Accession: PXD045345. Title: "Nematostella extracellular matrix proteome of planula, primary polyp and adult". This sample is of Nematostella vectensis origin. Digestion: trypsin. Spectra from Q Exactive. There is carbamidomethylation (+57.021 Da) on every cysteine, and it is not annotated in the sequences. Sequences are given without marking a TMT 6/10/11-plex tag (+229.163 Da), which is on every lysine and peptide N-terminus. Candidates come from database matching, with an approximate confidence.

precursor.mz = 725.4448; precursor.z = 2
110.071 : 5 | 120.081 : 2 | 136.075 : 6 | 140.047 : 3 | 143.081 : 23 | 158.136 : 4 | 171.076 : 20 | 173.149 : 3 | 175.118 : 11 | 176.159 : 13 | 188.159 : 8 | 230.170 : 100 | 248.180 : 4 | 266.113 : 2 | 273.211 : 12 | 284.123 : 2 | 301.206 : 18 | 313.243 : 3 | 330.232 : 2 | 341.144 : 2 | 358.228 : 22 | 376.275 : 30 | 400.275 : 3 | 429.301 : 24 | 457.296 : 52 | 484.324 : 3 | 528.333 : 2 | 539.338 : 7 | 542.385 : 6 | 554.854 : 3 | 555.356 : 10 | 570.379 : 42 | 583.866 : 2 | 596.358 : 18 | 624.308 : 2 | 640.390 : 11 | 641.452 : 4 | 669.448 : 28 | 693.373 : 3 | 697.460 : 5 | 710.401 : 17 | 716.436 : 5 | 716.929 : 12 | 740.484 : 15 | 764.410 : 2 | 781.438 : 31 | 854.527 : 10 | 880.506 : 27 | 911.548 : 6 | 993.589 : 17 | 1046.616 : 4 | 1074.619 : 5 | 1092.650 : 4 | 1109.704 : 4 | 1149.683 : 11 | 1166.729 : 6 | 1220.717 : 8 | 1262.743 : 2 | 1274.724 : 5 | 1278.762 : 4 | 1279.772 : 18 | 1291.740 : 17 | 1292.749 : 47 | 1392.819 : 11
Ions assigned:
ion	m/z
immonium Y	136.075
whole tag	230.170
a1	273.211
b1	301.206
a2	330.232
b2	358.228
y1	376.275
a3	429.301
b3	457.296
y2	539.338
a4	542.385
b4	570.379
y3	596.358
a5	641.452
b5	669.448
y4-NH3	693.373
y4	710.401
p-H2O++	716.436
p-NH3++	716.929
b6	740.484
y5-NH3	764.410
y5	781.438
b7	854.527
y6	880.506
b8	911.548
y7	993.589
a9	1046.616
b9	1074.619
y8	1092.650
y9	1149.683
Putative peptide: AGVIVANGYK
Conf.: 0.99
PTMs: only the fixed ones | Precursor mass error: -0.4 ppm | Cleavages seen: 9 of 9 | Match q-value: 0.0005 | Taxon: Nematostella vectensis | Order taken from the database: none